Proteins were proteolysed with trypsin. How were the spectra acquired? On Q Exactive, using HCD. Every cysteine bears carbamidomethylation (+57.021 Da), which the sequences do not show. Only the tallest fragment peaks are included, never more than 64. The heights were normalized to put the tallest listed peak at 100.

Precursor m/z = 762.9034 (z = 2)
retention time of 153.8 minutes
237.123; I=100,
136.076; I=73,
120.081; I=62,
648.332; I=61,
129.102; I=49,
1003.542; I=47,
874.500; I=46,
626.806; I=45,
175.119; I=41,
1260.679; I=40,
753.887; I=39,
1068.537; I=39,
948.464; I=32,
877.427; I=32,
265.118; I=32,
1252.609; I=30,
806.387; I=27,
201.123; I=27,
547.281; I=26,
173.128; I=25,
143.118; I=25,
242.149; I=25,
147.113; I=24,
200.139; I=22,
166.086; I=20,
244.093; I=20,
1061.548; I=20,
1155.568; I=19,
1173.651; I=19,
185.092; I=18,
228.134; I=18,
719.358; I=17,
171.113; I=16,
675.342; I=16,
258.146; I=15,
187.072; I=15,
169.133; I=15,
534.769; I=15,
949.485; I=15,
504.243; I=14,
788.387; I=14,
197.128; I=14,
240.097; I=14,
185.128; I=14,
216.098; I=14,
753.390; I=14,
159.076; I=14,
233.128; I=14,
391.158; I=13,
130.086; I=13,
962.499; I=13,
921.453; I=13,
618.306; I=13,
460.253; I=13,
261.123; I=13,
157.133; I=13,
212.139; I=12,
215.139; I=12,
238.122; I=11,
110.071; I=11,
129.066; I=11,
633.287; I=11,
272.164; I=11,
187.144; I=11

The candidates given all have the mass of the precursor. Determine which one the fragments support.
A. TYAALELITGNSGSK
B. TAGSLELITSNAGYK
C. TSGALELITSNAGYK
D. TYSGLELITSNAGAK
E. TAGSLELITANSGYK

D fits best. Matches among the b and y ions: 3 for A, 1 for B, 1 for C, 9 for D and 1 for E.

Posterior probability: 90%
Peak identities: y1 +K 147.113, y5 460.253, y6 +S 547.281, y7 +T 648.332, y9 +LI 874.500, y10 +E 1003.542, y12 +GL 1173.651, y13 +S 1260.679, b2 +TY 265.118, y1-H2O 129.102, y1-NH3 130.086, y2-H2O 200.139, y2-NH3 201.123, y3-NH3 258.146, b4-H2O 391.158, b5-H2O 504.243, b6-H2O 633.287, a2 237.123, precursor-H2O++ 753.887, Imm-Y 136.076